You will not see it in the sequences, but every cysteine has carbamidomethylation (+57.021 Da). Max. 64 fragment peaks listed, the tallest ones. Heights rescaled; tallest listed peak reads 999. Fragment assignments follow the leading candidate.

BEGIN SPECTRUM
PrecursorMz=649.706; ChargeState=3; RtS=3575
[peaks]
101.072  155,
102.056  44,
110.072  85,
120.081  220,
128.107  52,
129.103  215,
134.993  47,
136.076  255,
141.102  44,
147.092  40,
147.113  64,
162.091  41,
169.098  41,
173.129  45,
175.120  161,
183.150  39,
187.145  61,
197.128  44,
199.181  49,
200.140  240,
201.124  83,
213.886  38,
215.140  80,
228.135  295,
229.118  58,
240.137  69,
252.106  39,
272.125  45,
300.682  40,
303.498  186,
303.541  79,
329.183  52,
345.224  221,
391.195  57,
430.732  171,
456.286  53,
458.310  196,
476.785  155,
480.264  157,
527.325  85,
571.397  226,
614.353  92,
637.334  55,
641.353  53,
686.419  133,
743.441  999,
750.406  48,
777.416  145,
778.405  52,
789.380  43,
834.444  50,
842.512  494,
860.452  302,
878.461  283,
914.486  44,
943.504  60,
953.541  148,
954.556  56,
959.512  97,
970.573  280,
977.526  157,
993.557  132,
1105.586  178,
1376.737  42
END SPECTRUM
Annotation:
- 175.120: y1 +R
- 345.224: y3 +GL
- 458.310: y4 +I
- 571.397: y5 +L
- 686.419: y6 +D
- 743.441: y7 +G
- 842.512: y8 +V
- 970.573: y9 +Q
- 456.286: b4
- 527.325: b5 +A
- 614.353: b6 +S
- 777.416: b7 +Y
- 878.461: b8 +T
- 977.526: b9 +V
- 1105.586: b10 +Q
- 953.541: y9-NH3
- 476.785: y9-H2O++
- 430.732: b8-H2O++
- 959.512: b9-H2O
- 480.264: b9-H2O++
- 173.129: TV-CO internal
- 200.140: VQ-CO internal
- 201.124: TV internal
- 228.135: VQ internal
- 229.118: DI internal
- 272.125: VGD internal
- 329.183: TVQ internal
- 101.072: Imm-Q
- 136.076: Imm-Y
Putative peptide: KVDIASYTVQVGDLIGLR
Match probability: 99%
PTMs: none
Bonds covered: 13 of 17
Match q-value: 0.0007
Precursor neutral mass: 1946.096 Da
Order taken from the database: K1-I4, G16-L17

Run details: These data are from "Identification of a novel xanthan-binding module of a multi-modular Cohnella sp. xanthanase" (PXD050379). The analysed material came from Cohnella sp. Recorded for this sample: strain: 56 VKM B-36720; genome: JAZDQE000000000; material: culture supernatant (secretome); extract: in-gel tryptic digest. Digestion: trypsin. Spectra were acquired by HCD fragmentation; the instrument was Q Exactive HF.